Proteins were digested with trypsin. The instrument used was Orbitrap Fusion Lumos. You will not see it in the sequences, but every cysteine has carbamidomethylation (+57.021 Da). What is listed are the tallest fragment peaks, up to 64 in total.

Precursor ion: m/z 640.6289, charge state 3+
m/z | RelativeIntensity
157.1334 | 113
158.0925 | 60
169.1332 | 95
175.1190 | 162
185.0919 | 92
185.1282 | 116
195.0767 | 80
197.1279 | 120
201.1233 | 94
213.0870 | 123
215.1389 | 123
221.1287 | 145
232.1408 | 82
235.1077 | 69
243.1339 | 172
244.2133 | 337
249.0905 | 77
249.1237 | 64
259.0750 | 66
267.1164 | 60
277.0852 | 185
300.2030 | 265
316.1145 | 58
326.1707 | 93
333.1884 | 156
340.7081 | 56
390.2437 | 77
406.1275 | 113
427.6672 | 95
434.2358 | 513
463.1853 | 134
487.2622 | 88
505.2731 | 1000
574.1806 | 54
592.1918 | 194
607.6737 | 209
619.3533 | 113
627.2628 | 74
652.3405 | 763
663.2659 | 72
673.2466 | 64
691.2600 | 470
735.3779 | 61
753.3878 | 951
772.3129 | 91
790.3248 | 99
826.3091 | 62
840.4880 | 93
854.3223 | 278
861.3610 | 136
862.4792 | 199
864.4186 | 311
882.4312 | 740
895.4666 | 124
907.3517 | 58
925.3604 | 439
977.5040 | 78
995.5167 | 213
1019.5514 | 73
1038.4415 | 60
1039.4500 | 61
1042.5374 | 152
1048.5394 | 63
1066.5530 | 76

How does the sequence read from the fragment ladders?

The precursor, m/z 640.6289 with charge state 3+, has neutral mass 1918.865 Da.

From the C-terminus, the y series, with water plus one proton (19.018) as its origin:
y1 175.1190: +156.1012 = R
y2 232.1408: +57.0218 = G
y3 333.1884: +101.0476 = T
y4 434.2358: +101.0474 = T
y5 505.2731: +71.0373 = A
y6 652.3405: +147.0674 = F
y7 753.3878: +101.0473 = T
y8 882.4312: +129.0434 = E
y9 995.5167: +113.0855 = L/I
y10 1066.5530: +71.0363 = A
What remains between the final y ion and the whole peptide (MH+)? 853.32 = an open gap

Take a proton (1.007) as the start and read the b series from the N-terminus:
b2 277.0852: +276.0779 = a gap that may be E + M(+15.99) (this step gives no order)
b3 406.1275: +129.0423 = E
b? 592.1918: +186.0643 = a gap that may be W, or A + D, or E + G (this step gives no order)
b? 691.2600: +99.0682 = V
b? 854.3223: +163.0623 = Y
b? 925.3604: +71.0381 = A
b? 1038.4415: +113.0811 = L/I

Combined: [gap 276.0779]E[gap 186.0643]VYALETFATTGR. These steps give only the mass of each gap. Any L could be I.

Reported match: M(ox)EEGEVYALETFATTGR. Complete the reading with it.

276.0779: M(ox)E, 276.078 by calculation
186.0643: GE, 186.064 by calculation
Whole peptide: calculated 1918.862 Da, measured 1918.865.

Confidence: 99%
Assignments:
175.1190: y1 +R
232.1408: y2 +G
333.1884: y3 +T
434.2358: y4 +T
505.2731: y5 +A
652.3405: y6 +F
753.3878: y7 +T
882.4312: y8 +E
995.5167: y9 +L
1066.5530: y10 +A
277.0852: b2 +M(ox)E
406.1275: b3 +E
592.1918: b5 +GE
691.2600: b6 +V
854.3223: b7 +Y
925.3604: b8 +A
1038.4415: b9 +L
158.0925: y1-NH3
487.2622: y5-H2O
735.3779: y7-H2O
864.4186: y8-H2O
977.5040: y9-H2O
1048.5394: y10-H2O
213.0870: b2-CH4SO
259.0750: b2-H2O
574.1806: b5-H2O
627.2628: b6-CH4SO
673.2466: b6-H2O
790.3248: b7-CH4SO
861.3610: b8-CH4SO
907.3517: b8-H2O
249.0905: a2
663.2659: a6
157.1334: int. AL-CO
185.1282: int. AL
215.1389: int. LE-CO
221.1287: int. TF-CO
235.1077: int. YA
243.1339: int. LE
249.1237: int. TF
316.1145: int. EEG
1039.4500: b9 isotope